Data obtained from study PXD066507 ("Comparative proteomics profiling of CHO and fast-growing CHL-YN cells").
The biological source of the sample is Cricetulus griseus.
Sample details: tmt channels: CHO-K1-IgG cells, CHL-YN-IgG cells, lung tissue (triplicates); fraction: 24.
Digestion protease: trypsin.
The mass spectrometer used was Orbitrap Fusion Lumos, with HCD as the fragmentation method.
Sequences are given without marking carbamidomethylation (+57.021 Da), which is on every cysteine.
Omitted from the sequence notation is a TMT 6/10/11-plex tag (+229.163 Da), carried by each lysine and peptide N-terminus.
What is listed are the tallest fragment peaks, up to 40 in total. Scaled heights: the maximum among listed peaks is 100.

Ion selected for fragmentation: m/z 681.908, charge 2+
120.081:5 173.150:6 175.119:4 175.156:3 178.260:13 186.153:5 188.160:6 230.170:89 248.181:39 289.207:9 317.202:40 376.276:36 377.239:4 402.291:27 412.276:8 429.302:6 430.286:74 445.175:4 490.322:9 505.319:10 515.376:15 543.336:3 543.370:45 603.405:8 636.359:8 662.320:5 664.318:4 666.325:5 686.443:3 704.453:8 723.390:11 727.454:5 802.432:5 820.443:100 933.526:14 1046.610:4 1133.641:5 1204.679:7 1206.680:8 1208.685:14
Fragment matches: y1 +K (376.276) | y2 +E (505.319) | y3 +M (636.359) | y4 +S (723.390) | y5 +P (820.443) | y6 +I (933.526) | y7 +I (1046.610) | b1 +S (317.202) | b2 +I (430.286) | b3 +I (543.370) | b5 +PS (727.454) | y5-H2O (802.432) | b2-H2O (412.276) | a1 (289.207) | a2 (402.291) | a3 (515.376) | int(PSME) (445.175) | intact tag (230.170)
Peptide: SIIPSMEK (confidence 99%)
Intensity explained: 74%; Protein's organism: Cricetulus griseus